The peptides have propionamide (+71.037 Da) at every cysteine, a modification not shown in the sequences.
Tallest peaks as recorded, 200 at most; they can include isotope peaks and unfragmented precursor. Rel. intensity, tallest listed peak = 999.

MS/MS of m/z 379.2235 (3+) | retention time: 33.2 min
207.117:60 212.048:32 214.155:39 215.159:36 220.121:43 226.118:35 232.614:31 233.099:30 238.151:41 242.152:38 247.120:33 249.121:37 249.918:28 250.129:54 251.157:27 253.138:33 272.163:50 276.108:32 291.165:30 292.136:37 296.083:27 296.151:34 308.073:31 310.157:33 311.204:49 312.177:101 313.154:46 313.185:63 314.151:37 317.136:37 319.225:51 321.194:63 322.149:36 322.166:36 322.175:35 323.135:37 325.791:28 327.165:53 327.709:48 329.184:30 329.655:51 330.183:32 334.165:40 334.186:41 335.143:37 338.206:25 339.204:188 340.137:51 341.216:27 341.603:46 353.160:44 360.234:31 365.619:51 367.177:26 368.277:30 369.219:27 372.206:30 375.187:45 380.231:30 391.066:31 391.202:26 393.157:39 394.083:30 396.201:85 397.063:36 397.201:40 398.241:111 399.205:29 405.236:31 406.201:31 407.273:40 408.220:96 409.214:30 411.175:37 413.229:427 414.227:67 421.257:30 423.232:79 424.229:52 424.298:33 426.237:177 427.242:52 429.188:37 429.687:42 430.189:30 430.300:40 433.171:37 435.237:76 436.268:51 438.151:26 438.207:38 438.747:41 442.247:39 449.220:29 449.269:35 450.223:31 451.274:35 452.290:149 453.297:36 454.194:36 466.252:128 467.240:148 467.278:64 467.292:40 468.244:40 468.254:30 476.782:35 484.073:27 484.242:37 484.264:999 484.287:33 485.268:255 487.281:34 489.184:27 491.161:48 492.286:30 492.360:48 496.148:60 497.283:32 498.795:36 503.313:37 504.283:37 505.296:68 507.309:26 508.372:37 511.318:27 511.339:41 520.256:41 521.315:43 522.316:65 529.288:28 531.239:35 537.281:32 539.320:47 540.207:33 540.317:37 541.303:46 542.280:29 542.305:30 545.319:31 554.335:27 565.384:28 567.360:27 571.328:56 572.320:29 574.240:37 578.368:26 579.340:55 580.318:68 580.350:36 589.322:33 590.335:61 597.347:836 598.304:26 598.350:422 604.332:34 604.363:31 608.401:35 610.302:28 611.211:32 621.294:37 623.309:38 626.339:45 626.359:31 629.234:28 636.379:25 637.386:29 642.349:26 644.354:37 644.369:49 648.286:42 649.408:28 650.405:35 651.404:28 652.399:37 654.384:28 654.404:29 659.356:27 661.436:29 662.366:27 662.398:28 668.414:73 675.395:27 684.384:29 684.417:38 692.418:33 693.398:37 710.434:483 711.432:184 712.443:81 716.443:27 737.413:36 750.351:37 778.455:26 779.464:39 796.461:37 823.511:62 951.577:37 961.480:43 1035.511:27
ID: SPQLLLATHR
Estimated probability: 0.99
Mods: none
Elemental formula: C50H86N16O14
Matched intensity: 48%
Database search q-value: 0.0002
Source protein: Metal transporter CNNM1 (CNNM1, Q9NRU3)
Protein's organism: Homo sapiens
Peptide ends: one end was not made by the enzyme
Annotation: 312.177 y2, 413.229 y3, 207.117 y3++, 484.264 y4, 597.347 y5, 710.434 y6, 823.511 y7, 951.577 y8, 313.154 b3, 426.237 b4, 539.320 b5, 652.399 b6, 396.201 y3-NH3, 466.252 y4-H2O, 467.240 y4-NH3, 579.340 y5-H2O, 580.318 y5-NH3, 692.418 y6-H2O, 693.398 y6-NH3, 467.292 y8-H2O++, 408.220 b4-H2O, 409.214 b4-NH3, 521.315 b5-H2O, 398.241 a4, 214.155 QL-CO internal, 226.118 PQ internal, 242.152 QL internal, 339.204 PQL internal, 452.290 PQLL internal, 397.201 y3-NH3 isotope, 427.242 b4 isotope, 453.297 PQLL internal isotope, 468.244 y4-NH3 isotope, 485.268 y4 isotope, 598.350 y5 isotope, 711.432 y6 isotope

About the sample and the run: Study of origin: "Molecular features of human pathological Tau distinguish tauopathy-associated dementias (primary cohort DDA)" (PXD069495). Source species: Homo sapiens. Sample conditions: material: cerebral cortex; clinical group: Alzheimer disease; extract: sarkosyl-insoluble fraction. Protease for the digest: trypsin. The instrument was timsTOF Pro.